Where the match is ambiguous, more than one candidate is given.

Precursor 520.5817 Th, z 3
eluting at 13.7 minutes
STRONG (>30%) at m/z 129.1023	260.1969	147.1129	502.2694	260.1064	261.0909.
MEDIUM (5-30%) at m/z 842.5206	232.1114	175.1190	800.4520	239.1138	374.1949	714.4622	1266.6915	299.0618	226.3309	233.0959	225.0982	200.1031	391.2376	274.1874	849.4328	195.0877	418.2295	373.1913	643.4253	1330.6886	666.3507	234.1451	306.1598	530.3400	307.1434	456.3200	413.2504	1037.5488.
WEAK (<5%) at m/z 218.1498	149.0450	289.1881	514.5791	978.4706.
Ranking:
#1 HSGN[+0.9840]GKEGSSVTEAAK (confidence 85%)
Calculated monoisotopic mass: 1558.7223 Da
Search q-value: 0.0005
Neutral mass: 1558.723 Da
Marked peaks:
* 147.11 = y1 +K
* 218.15 = y2 +A
* 289.19 = y3 +A
* 418.23 = y4 +E
* 849.43 = y9
* 978.47 = y10 +E
* 225.10 = b2 +HS
* 129.10 = y1-18
* 514.58 = precursor-18^3

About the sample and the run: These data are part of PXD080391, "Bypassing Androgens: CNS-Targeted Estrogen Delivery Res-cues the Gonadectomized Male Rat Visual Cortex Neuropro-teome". Species: Rattus norvegicus. Recorded for this sample: strain: Brown Norway; material: visual cortex; treatment: orchiectomy. The protease here was trypsin. The spectra were recorded on Orbitrap Exploris 480.